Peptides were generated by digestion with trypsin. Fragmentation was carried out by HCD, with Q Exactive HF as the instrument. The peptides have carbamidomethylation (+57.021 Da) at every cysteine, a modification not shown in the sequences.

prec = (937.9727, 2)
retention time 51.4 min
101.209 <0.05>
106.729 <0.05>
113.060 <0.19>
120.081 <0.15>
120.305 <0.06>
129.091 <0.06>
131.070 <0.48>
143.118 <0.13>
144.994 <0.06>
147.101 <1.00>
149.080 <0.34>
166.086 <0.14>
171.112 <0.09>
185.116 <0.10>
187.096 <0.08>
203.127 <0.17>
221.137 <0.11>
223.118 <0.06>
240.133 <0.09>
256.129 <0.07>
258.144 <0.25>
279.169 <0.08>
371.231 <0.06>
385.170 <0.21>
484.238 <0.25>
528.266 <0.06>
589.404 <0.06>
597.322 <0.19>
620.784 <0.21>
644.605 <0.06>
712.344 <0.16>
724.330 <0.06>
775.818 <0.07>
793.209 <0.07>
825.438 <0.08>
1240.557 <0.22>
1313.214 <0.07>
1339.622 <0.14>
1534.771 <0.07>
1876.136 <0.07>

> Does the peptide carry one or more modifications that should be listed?
No, nothing to report.

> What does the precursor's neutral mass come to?
1873.931 Da, obtained as 2 × (m/z − 1.00728).

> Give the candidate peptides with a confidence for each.
PSAEVIDIDENGVISGLF (confidence 99%)

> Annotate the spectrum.
internal-ISG at 258.14; b5 at 484.24; b12 at 1240.56; b4 at 385.17; b6 at 597.32; b7 at 712.34; imm. F at 120.08; y1 at 166.09; b13 at 1339.62; internal-ISG-H2O at 240.13; b8 at 825.44; y2 at 279.17; b3 at 256.13

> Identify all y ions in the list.
y1 and y2.